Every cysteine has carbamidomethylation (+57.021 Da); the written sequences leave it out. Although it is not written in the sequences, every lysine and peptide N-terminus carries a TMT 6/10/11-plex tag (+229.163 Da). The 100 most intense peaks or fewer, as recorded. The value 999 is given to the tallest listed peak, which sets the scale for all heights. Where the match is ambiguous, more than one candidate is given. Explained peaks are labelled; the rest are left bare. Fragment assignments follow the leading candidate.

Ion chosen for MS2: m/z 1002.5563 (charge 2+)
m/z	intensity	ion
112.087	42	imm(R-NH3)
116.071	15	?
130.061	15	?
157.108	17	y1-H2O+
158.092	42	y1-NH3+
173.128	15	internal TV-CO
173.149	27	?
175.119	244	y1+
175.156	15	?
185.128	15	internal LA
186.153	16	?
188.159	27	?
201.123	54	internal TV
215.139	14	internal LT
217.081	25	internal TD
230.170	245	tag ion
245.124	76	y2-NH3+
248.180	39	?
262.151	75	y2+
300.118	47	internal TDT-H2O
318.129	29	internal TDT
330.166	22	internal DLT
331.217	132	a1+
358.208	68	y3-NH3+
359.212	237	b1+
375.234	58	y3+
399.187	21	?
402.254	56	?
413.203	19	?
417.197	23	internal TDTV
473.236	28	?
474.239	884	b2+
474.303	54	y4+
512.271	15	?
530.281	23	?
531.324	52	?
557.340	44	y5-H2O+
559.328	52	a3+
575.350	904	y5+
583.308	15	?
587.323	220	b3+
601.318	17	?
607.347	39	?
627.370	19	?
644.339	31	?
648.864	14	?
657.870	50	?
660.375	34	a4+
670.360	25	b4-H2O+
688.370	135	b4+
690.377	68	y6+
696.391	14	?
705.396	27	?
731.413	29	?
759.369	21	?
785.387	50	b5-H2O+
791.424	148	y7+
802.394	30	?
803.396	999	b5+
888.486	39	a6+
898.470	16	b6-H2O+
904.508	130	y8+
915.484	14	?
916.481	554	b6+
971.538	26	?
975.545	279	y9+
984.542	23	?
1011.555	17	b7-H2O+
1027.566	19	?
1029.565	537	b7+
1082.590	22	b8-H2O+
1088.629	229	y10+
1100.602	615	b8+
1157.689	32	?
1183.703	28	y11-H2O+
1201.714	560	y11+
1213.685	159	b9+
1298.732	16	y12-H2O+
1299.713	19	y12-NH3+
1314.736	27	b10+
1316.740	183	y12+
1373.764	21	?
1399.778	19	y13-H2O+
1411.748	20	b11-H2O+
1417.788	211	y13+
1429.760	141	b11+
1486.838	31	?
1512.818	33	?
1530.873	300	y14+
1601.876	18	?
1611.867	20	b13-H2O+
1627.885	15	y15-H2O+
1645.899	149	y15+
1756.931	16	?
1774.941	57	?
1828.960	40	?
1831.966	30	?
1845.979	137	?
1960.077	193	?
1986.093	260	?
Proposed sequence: EDLTDLLAITDTVISR, confident
Modifications: only the fixed ones
Chemical formula: C84[13C]4H151N20[15N]O31
Monoisotopic mass: 2003.0989 Da
Backbone bonds with an ion: 15 of 15
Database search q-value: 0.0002
Source protein: UDP-N-acetylglucosamine--N-acetylmuramyl-(pentapeptide) pyrophosphoryl-undecaprenol N-acetylglucosamine transferase (murG, P65481)
Location: 245-260
Measured neutral mass: 2003.098 Da

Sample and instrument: Material from Staphylococcus aureus was analysed. Sample details: tmt mix: ticagrelor doses and temperatures (2D thermal proteome profiling). The proteins were cleaved with trypsin. Data were collected on Q Exactive.